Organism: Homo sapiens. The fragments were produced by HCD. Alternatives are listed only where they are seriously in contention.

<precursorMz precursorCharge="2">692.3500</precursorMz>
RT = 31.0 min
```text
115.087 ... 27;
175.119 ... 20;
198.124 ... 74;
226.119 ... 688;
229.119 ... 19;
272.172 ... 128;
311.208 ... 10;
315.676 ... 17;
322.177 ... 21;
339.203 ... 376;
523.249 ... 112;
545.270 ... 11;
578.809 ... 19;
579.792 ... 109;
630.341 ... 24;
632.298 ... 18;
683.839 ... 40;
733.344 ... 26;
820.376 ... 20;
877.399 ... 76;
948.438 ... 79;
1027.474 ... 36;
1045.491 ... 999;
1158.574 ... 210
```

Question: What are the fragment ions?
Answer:
175.119	y1
272.172	y2
545.270	y5
632.298	y6
733.344	y7
820.376	y8
877.399	y9
948.438	y10
1045.491	y11
523.249	y11^2
1158.574	y12
579.792	y12^2
226.119	b2
339.203	b3
1027.474	y11-18
322.177	b3-17
198.124	a2
311.208	a3
683.839	parent-17^2

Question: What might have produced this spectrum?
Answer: PQLPAGSTSGSEPR
Est. probability: 0.99

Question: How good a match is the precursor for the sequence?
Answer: By calculation the m/z is 692.3468, which means an error of +4.7 ppm.